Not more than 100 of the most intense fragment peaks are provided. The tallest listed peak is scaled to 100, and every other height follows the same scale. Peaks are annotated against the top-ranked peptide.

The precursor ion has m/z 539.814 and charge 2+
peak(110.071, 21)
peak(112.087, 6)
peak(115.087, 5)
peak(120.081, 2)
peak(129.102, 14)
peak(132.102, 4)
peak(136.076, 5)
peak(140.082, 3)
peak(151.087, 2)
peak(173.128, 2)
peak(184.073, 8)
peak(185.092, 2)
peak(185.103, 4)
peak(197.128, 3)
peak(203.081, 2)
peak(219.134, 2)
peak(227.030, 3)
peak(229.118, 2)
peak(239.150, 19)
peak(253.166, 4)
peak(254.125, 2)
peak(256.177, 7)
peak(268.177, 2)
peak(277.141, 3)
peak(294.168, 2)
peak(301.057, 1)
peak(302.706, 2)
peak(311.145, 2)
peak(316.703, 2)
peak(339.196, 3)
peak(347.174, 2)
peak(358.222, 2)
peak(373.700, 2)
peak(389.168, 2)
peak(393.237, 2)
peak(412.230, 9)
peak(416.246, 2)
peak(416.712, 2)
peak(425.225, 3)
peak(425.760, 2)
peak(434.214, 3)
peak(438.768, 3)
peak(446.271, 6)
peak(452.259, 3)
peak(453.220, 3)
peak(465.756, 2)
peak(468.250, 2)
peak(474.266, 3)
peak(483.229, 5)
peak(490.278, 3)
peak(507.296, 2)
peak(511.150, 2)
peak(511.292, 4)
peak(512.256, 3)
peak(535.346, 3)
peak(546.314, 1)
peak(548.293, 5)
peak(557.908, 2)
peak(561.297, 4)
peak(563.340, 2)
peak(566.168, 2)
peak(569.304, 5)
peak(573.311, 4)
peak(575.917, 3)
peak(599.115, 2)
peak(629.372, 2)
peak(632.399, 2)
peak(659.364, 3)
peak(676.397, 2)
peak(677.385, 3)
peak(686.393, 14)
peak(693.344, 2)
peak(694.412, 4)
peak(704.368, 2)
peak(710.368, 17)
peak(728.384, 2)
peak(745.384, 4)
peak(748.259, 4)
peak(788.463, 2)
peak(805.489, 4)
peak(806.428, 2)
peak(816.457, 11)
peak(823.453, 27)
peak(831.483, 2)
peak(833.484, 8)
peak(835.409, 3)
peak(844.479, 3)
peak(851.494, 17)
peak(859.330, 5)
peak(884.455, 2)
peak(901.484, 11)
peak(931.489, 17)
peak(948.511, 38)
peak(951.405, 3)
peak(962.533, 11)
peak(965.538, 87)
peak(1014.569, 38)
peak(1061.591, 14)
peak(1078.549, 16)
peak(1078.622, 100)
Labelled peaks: {"132.102": "y(1)", "629.372": "y(5)", "686.393": "y(6)", "823.453": "y(7)", "412.230": "y(7) 2+", "490.278": "y(8) 2+", "256.177": "b(2)", "393.237": "b(3)", "563.340": "b(5)", "677.385": "b(6)", "339.196": "b(6) 2+", "833.484": "b(7)", "474.266": "b(8) 2+", "229.118": "y(2)-NH3", "806.428": "y(7)-NH3", "962.533": "y(8)-NH3", "239.150": "b(2)-NH3", "546.314": "b(5)-NH3", "816.457": "b(7)-NH3", "465.756": "b(8)-NH3 2+", "535.346": "a(5)", "805.489": "a(7)", "1078.622": "precursor", "110.071": "imm H", "112.087": "imm R-NH3"}
Candidate sequences:
#1 VRHGLNRNL	secure, 99%
Chemical formula: C45H79N19O12; Theoretical neutral mass: 1077.6156 Da; Matched intensity: 37%; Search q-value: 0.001; Observed mass: 1077.613 Da

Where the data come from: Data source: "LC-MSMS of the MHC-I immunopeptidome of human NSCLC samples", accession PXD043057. This sample is of Homo sapiens origin. Recorded for this sample: material: lung tumor tissue; clinical group: non-small cell lung carcinoma; extract: MHC class I immunoprecipitation (W6/32), eluted peptides. The samples were not digested with a protease. Acquisition instrument: orbitrap.